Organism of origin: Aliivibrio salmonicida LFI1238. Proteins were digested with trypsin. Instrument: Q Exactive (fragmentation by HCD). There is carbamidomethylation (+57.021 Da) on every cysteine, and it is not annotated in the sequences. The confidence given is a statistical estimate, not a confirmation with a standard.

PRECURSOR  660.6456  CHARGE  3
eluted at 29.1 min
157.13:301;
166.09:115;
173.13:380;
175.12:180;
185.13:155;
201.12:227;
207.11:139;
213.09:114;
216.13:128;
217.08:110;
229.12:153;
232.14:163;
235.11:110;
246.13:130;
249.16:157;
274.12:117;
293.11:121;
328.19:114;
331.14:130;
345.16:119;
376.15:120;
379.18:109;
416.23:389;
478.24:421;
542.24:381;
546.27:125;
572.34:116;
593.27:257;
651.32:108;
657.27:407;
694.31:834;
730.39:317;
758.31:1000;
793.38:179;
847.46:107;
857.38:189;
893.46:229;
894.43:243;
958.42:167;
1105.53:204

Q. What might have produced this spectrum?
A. SKAVCIAYETVTDYM[+15.9949]GR (confidence 99%)

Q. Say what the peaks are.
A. 175.12 is y1, 232.14 is y2, 379.18 is y3, 542.24 is y4, 657.27 is y5, 758.31 is y6, 857.38 is y7, 958.42 is y8, 216.13 is b2, 546.27 is b5, 730.39 is b7, 893.46 is b8, 478.24 is y4-CH4SO, 593.27 is y5-CH4SO, 694.31 is y6-CH4SO, 793.38 is y7-CH4SO, 894.43 is y8-CH4SO, 1105.53 is b10-H2O, 331.14 is internal AVC, 345.16 is internal CIA

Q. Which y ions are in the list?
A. y1, y2, y3, y4, y5, y6, y7 and y8.

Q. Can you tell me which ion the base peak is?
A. The m/z 758.31 peak is y6, meaning the last 6 residues (TDYMGR), charge 1+.

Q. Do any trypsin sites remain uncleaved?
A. Yes: after K2 (1 in all).